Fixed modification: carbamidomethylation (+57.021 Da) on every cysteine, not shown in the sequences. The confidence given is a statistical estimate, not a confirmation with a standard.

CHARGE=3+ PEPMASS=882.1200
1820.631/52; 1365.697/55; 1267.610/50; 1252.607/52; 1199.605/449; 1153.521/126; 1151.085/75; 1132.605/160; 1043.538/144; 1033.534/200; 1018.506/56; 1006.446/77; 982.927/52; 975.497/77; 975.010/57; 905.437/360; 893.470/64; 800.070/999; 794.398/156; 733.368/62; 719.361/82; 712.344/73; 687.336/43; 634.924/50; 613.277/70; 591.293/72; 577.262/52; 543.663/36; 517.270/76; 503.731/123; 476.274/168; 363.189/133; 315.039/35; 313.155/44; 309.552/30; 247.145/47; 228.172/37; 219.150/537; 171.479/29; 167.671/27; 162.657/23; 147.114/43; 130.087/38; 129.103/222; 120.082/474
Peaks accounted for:
- y19+++, 800.070
- a2, 219.150
- F immonium, 120.082
- y19++, 1199.605
- y7, 905.437
- y1-H2O, 129.103
- y8, 1033.534
- y4, 476.274
- y9, 1132.605
- y16++, 1043.538
- y3, 363.189
- y6, 719.361
- y8++, 517.270
- y18++, 1151.085
- PSQHYV internal, 712.344
- PSQHY internal, 613.277
- y14++, 893.470
- y15++, 975.010
- b2, 247.145
- PSQ internal, 313.155
- y1, 147.114
- y1-NH3, 130.087
- VK internal, 228.172
Best hit: FVPSQHYVYMFLVKWQDLSEK
Assignment confidence: 99%
Mods: none
Theoretical neutral mass: 2643.3196 Da
Error: +7.0 ppm
Cleavages seen: 12 of 20
Protein match: Neutrophil cytosol factor 1 (NCF1, P14598)
Position in protein: 18-38
Species: Homo sapiens
Order not shown by the fragments: F1-V2, S4-Q5, V8-L12, Q16-D17, S19-E20

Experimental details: Sample organism: Homo sapiens. The proteins were cleaved with trypsin. Peptide fragmentation: HCD.